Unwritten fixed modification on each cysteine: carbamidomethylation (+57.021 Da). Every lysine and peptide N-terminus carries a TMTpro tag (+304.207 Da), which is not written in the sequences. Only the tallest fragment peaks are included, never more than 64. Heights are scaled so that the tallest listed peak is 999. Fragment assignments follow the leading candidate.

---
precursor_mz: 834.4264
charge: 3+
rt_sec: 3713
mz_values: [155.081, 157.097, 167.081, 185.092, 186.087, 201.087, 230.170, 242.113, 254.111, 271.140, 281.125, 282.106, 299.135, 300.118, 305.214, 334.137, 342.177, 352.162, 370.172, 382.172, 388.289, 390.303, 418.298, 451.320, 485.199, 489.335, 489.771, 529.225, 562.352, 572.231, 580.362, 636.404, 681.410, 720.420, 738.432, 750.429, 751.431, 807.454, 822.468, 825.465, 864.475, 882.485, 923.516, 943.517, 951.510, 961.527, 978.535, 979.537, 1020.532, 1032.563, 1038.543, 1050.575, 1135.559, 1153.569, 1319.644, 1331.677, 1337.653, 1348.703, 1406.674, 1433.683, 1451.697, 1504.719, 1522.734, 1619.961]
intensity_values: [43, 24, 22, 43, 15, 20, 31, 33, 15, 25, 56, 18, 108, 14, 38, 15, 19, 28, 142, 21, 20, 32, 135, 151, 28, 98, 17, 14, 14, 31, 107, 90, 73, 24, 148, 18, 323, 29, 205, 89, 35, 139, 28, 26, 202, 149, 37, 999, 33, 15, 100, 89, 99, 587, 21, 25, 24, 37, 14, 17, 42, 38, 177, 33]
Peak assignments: 451.320: y1 +K | 580.362: y2 +E | 681.410: y3 +T | 738.432: y4 +G | 825.465: y5 +S | 882.485: y6 +G | 979.537: y7 +P | 1050.575: y8 +A | 1348.703: y11 +PSN | 418.298: b1 +I | 489.335: b2 +A | 636.404: b3 +F | 751.431: b4 +D | 822.468: b5 +A | 951.510: b6 +E | 1038.543: b7 +S | 1153.569: b8 +D | 1337.653: b10 +PS | 1451.697: b11 +N | 1522.734: b12 +A | 562.352: y2-H2O | 720.420: y4-H2O | 807.454: y5-H2O | 864.475: y6-H2O | 961.527: y7-H2O | 1032.563: y8-H2O | 1331.677: y11-NH3 | 1020.532: b7-H2O | 1135.559: b8-H2O | 1319.644: b10-H2O | 1433.683: b11-H2O | 1504.719: b12-H2O | 390.303: a1 | 923.516: a6 | 155.081: int. PG | 157.097: int. PS-CO | 167.081: int. PS-H2O | 185.092: int. PS | 186.087: int. NA | 201.087: int. AE | 242.113: int. PGS | 281.125: int. PSN-H2O | 299.135: int. PSN | 300.118: int. SDP | 334.137: int. AFD | 370.172: int. PSNA | 529.225: int. PGSGTE | 305.214: intact tag
Assignment: IAFDAESDPSNAPGSGTEK
Reliability: 99%
Formula: C95[13C]14H171N23[15N]4O39 | Monoisotopic mass: 2500.2579 Da | Error: -0.2 ppm | Matched intensity: 93% | Backbone bonds with an ion: 17 of 18 | From protein: Engulfment and cell motility 2 (Elmo2, A0A8I6G6K9) | Neutral mass: 2500.257 Da | Residues whose order the peaks leave open: P9-S10

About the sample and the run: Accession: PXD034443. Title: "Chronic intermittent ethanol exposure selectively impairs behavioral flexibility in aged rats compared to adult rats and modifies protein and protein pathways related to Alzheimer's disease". The sample under study is from Rattus norvegicus. Experimental condition: material: hippocampus; time: young adult (8 weeks old at start); tmt mix: ethanol gavage and water gavage rats; fraction: 19. Digest: trypsin. Data were collected on Q Exactive HF.